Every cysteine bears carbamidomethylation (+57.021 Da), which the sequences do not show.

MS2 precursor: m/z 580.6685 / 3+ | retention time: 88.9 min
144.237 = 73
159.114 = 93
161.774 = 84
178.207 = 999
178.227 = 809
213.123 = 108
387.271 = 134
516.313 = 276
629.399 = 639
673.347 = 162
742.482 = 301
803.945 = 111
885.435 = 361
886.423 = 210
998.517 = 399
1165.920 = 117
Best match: K(+114.04)LTTDPDLILEVLR - highly likely, 90%
Mods: a diglycine remnant of ubiquitin on K1
Chemical formula: C77H134N20O25
Monoisotopic mass: 1738.9829 Da
Error: +0.4 ppm
Explained intensity: 47%
Bonds covered: 6 of 13
Source protein: La-related protein 4 (LARP4, Q71RC2)
Position in protein: 165-178
Residues the ladder does not order: K1-D5, P6-D7, V12-R14
Identified fragments:
144.237 = 73 none
159.114 = 93 none
161.774 = 84 none
178.207 = 999 none
178.227 = 809 none
213.123 = 108 none
387.271 = 134 y3
516.313 = 276 y4
629.399 = 639 y5
673.347 = 162 b5
742.482 = 301 y6
803.945 = 111 none
885.435 = 361 b7
886.423 = 210 none
998.517 = 399 b8
1165.920 = 117 none

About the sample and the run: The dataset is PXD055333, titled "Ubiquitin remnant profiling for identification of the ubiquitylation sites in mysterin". Organism(s): Homo sapiens. Experimental condition: strain: HEK293T; material: cells; genotype: mysterin RING finger mutant (H4014N) overexpression; extract: K-ε-GG ubiquitin remnant peptide enrichment. Proteins were proteolysed with trypsin. The measurements used Orbitrap Fusion Lumos as the mass spectrometer and HCD for fragmentation.